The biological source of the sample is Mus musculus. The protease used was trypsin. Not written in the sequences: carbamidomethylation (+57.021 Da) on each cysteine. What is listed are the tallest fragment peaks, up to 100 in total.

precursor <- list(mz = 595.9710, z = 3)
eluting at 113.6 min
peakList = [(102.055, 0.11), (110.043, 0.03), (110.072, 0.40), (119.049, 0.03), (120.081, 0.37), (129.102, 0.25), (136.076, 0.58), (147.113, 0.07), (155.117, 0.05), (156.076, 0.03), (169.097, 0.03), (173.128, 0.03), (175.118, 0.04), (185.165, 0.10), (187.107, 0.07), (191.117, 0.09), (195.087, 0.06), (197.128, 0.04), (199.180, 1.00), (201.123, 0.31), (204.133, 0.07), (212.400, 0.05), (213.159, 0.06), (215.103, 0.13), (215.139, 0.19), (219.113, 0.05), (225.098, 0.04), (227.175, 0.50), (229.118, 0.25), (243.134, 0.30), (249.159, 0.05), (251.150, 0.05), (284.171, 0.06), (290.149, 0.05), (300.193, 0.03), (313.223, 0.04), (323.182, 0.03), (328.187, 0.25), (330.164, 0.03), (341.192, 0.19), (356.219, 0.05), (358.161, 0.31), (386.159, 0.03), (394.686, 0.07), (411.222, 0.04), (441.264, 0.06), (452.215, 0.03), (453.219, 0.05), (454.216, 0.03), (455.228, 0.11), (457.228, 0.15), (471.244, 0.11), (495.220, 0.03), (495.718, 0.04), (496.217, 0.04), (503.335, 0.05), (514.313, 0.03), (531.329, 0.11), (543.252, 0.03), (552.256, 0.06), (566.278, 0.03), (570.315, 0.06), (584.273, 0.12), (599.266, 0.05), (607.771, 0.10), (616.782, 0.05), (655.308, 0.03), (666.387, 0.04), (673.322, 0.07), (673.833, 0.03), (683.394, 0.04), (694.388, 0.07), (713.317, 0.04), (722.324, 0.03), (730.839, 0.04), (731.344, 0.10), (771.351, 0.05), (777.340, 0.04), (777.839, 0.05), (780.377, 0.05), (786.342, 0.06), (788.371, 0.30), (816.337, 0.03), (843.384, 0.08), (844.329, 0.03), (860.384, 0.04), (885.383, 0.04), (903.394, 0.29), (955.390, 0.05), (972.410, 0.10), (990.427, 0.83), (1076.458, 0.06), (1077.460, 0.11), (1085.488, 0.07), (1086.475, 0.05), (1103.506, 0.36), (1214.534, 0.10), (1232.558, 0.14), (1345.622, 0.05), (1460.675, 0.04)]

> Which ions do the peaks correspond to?
147.113 = y_1 +K, 284.171 = y_2 +H, 341.192 = y_3 +G, 455.228 = y_4 +N, 584.273 = y_5 +E, 731.344 = y_6 +F, 788.371 = y_7 +G, 394.686 = y_7(2+), 903.394 = y_8 +D, 990.427 = y_9 +S, 495.718 = y_9(2+), 1103.506 = y_10 +L, 552.256 = y_10(2+), 1232.558 = y_11 +E, 616.782 = y_11(2+), 1345.622 = y_12 +L, 673.322 = y_12(2+), 1460.675 = y_13 +D, 730.839 = y_13(2+), 780.377 = y_14(2+) +V, 227.175 = b_2 +LL, 441.264 = b_4 +VD, 683.394 = b_6 +LE, 129.102 = y_1-H2O, 323.182 = y_3-H2O, 566.278 = y_5-H2O, 771.351 = y_7-NH3, 885.383 = y_8-H2O, 972.410 = y_9-H2O, 1085.488 = y_10-H2O, 1086.475 = y_10-NH3, 543.252 = y_10-H2O(2+), 1214.534 = y_11-H2O, 607.771 = y_11-H2O(2+), 722.324 = y_13-NH3(2+), 199.180 = a_2, 173.128 = int. LS-CO, 185.165 = int. LV-CO, 187.107 = int. VD-CO, 195.087 = int. GH, 201.123 = int. LS, 213.159 = int. LV, 215.103 = int. VD, 215.139 = int. LE-CO, 229.118 = int. DL, 243.134 = int. LE, 328.187 = int. LVD, 330.164 = int. ELS, 356.219 = int. LEL, 358.161 = int. DLE, 457.228 = int. VDLE, 471.244 = int. DLEL, 102.055 = Imm-E, 110.072 = Imm-H, 120.081 = Imm-F, 496.217 = y_9(2+) isotope

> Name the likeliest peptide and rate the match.
LLVDLELSDGFENGHK - almost certain
Likely interfering peptide: KLAFAYLEDLHSEFDEQHGK, charge 4, m/z 595.04; its peaks: 204.133 = y_2, 313.223 = b_3, 531.329 = b_5, 694.388 = b_6, 713.317 = y_6, 860.384 = y_7, 1076.458 = y_9